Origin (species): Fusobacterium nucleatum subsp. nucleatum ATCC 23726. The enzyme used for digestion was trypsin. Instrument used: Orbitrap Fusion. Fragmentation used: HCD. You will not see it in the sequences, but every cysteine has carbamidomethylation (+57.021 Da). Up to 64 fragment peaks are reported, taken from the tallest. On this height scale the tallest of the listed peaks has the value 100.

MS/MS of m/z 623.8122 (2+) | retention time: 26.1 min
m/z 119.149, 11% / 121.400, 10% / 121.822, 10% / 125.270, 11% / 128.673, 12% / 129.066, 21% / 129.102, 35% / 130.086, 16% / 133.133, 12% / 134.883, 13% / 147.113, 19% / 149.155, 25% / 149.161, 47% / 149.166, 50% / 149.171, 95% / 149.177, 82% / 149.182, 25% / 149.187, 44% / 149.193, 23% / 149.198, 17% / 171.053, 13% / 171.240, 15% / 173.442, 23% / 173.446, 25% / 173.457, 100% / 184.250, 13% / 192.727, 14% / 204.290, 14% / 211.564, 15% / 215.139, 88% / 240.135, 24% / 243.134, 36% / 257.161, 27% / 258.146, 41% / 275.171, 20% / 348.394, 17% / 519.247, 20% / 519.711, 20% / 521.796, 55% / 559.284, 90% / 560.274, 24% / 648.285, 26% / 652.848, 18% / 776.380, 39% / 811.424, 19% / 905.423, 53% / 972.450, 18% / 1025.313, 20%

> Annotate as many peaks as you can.
147.113 [y1 +K]; 275.171 [y2 +Q]; 519.247 [y4 +EN[Deamidated]]; 648.285 [y5 +E]; 776.380 [y6 +K]; 905.423 [y7 +E]; 243.134 [b2 +EI]; 972.450 [b8]; 129.102 [y1-H2O]; 130.086 [y1-NH3]; 257.161 [y2-H2O]; 258.146 [y2-NH3]; 215.139 [a2]

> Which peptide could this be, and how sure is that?
EIVEKEEN[Deamidated]QK (very strong, 98%)

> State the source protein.
Signal recognition particle receptor FtsY (ftsY, D5RCM6), residues 25 to 34.